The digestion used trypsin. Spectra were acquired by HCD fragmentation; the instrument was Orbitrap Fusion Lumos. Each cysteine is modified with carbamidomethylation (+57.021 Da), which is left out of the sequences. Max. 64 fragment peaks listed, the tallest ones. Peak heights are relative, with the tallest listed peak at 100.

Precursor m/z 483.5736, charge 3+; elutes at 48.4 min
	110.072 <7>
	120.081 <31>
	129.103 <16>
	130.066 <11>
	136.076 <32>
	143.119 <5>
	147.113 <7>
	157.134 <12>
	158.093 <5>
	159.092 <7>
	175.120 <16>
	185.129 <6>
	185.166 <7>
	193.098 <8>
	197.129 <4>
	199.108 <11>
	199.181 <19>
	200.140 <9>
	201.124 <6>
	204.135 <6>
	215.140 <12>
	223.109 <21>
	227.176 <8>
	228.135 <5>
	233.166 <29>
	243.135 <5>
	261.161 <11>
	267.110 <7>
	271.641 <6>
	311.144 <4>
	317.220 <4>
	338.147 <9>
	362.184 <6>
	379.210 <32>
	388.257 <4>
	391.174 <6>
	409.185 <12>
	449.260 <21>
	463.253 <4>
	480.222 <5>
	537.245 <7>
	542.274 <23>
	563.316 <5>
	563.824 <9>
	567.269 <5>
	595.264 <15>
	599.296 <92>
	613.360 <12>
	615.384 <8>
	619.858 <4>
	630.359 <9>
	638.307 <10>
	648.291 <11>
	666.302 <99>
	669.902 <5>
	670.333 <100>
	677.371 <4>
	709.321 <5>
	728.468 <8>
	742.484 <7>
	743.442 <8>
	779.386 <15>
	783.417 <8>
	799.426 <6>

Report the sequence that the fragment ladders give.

Converting the precursor at m/z 483.5736 (3+) to neutral mass gives 1447.699 Da.

y-ion series, C-terminus onward, starting at 19.018 (water plus a proton):
y1 175.120: +156.102 = R
y3 379.210: +204.090 = a gap that could be F + G
y4 542.274: +163.064 = Y
y5 599.296: +57.022 = G
y6 670.333: +71.037 = A
y7 783.417: +113.084 = L/I
What is left from the last y ion to MH+: 665.29 = an unresolved gap

Reading the b ions from the N-terminus, with a proton (1.007) as the start:
b2 267.110: +266.103 = a gap that could be E + H
b3 338.147: +71.037 = A
b4 409.185: +71.038 = A
b5 595.264: +186.079 = W
b6 666.302: +71.038 = A
b7 779.386: +113.084 = L/I

Reading, N- to C-terminus: [266.103 Da]AAWALAGY[204.090 Da]R (unresolved stretches are given as masses). Read L as L or I.

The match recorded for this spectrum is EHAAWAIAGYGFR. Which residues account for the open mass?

266.103: EH, 266.102 by calculation
204.090: GF, 204.090 by calculation
The peptide's calculated mass is 1447.700 Da.

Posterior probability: 0.99
Fragment ions:
* 175.120 = y1
* 379.210 = y3
* 542.274 = y4
* 271.641 = y4++
* 599.296 = y5
* 670.333 = y6
* 783.417 = y7
* 267.110 = b2
* 338.147 = b3
* 409.185 = b4
* 595.264 = b5
* 666.302 = b6
* 779.386 = b7
* 158.093 = y1-NH3
* 362.184 = y3-NH3
* 391.174 = b4-H2O
* 648.291 = b6-H2O
* 567.269 = a5
* 638.307 = a6
* 157.134 = internal AI-CO
* 185.129 = internal AI
* 110.072 = H immonium
* 120.081 = F immonium
* 136.076 = Y immonium
* 159.092 = W immonium